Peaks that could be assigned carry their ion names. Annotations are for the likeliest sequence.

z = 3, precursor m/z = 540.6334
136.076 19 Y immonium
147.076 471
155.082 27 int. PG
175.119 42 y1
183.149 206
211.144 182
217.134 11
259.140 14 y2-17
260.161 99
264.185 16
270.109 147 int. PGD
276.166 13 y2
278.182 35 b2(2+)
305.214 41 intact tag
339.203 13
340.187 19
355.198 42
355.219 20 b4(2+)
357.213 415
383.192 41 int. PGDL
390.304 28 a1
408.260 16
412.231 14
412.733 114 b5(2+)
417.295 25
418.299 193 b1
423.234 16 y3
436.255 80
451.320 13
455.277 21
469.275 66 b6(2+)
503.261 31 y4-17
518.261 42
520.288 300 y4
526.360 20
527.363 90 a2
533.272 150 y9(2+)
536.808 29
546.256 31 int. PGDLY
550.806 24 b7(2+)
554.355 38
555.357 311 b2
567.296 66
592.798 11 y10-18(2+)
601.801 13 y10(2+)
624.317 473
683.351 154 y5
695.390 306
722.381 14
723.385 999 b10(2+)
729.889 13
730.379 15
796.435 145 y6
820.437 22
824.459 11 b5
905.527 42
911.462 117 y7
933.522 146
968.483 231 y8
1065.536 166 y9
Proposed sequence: [TMTpro]-LHPGDLYPFTR (secure, 99%)
Modified residues: a TMTpro tag on the N-terminus | Precursor mass error: -0.5 ppm | Share of listed intensity explained: 56% | Bonds covered: 10 of 10 | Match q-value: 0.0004 | Precursor neutral mass: 1618.878 Da

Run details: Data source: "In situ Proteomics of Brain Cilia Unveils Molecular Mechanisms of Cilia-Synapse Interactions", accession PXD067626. The sample originates from Mus musculus. Conditions of this sample: extract: streptavidin-enriched biotinylated proteins; fraction: fraction 8. For digestion, trypsin was used. Fragmentation | HCD.